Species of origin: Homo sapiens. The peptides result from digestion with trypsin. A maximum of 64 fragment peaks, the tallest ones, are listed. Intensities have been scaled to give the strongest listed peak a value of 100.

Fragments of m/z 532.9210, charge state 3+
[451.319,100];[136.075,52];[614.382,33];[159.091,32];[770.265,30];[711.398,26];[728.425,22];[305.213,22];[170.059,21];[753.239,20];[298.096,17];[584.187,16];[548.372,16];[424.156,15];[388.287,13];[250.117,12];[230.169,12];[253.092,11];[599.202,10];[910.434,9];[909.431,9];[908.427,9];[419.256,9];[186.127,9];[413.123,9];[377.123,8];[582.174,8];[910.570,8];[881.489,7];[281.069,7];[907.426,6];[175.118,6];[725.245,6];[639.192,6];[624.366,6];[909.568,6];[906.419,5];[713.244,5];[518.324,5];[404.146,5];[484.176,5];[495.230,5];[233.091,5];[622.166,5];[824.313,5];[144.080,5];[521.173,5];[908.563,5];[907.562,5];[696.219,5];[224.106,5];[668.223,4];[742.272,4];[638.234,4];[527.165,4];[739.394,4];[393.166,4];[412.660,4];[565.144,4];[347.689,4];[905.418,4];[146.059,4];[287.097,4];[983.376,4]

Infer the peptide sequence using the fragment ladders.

The precursor ion (m/z 532.9210, charge 3+) has a neutral mass of 1595.741 Da.

y series | from C-terminus | start H2O + H+ (19.018):
y1 451.319: +432.301 = K(+304.21)
y2 614.382: +163.063 = Y
y3 728.425: +114.043 = N
End of the y ladder to MH+: 868.32 = an open gap

Reading the b ions from the N-terminus, with a proton (1.007) as the start:
b 484.176: +483.169 = an open gap
b 599.202: +115.026 = D
b 713.244: +114.042 = N
b 770.265: +57.021 = G
b 983.376: +213.111 = a gap, perhaps G + R, or N + V
Last b ion to MH+ minus water: 595.36 = a gap, perhaps K(+304.21) + Y

The complement of y 728.425 lies 99.07 from b 770.265: V

Result: {483.169}DNGVNYK[TMTpro], incomplete where a mass is shown.

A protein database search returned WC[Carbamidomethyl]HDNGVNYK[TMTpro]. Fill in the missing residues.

WC[Carbamidomethyl]H accounts for the 483.169 gap (calc. 483.169).
Calculated mass 1595.748 Da; observed 1595.741 Da.

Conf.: near certain, 99%
Ion assignments: 136.08 immonium Y | 159.09 immonium W | 253.09 int HD | 287.10 int DNG | 298.10 int C[Carbamidomethyl]H | 305.21 cleaved tag | 377.12 b_6-NH3^2 | 413.12 int C[Carbamidomethyl]HD | 424.16 int HDNG | 451.32 y_1 | 484.18 b_3 | 527.17 int C[Carbamidomethyl]HDN | 599.20 b_4 | 614.38 y_2 | 696.22 b_5-NH3 | 711.40 y_3-NH3 | 713.24 b_5 | 728.43 y_3 | 742.27 a_6 | 753.24 b_6-NH3 | 770.27 b_6 | 983.38 b_8